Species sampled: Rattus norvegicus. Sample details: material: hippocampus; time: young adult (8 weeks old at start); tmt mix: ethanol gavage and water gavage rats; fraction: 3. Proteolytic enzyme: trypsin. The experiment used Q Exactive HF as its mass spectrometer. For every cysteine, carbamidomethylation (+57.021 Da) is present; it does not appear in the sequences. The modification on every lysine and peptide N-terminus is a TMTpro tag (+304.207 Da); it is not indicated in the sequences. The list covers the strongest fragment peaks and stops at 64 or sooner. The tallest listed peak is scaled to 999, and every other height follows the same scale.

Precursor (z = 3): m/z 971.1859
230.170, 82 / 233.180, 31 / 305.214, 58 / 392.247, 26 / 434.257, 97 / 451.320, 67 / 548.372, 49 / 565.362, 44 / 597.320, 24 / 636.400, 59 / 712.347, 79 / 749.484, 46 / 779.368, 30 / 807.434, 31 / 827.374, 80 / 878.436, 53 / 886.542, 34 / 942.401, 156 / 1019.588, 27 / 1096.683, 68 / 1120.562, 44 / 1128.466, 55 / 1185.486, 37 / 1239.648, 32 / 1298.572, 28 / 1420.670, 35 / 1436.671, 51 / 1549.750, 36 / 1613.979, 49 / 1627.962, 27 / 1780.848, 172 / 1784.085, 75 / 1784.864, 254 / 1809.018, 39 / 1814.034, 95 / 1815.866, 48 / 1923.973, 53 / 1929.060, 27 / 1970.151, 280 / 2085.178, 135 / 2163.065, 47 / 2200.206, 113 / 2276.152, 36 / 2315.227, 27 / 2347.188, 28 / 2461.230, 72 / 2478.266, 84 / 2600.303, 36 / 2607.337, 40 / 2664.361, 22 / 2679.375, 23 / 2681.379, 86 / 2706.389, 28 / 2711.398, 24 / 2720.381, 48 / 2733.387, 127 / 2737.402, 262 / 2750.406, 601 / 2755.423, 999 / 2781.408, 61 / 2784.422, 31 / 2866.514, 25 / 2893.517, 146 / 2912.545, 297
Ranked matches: {"EYDDN(+0.98)GEGITIFRPLHLANK": "near certain"}
Chemical formula: C118[13C]14H205N29[15N]4O40; Theoretical neutral mass: 2910.5373 Da; Bond coverage: 14 of 19; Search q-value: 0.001; Order not shown by the fragments: G6-E7, T10-R13, P14-L15
Fragment ions:
1970.15: y15
942.40: b5
2085.18: y16
2200.21: y17
434.26: b1
827.37: b4
712.35: b3
1784.09: y13
2461.23: b19
1096.68: y7
451.32: y1
636.40: y3
305.21: whole tag
1128.47: b7
1613.98: y11
1815.87: b13
2163.07: b16
749.48: y4
565.36: y2
1185.49: b8
2276.15: b17
886.54: y5
1239.65: y19++
1298.57: b9
2347.19: b18
2315.23: y18
597.32: b2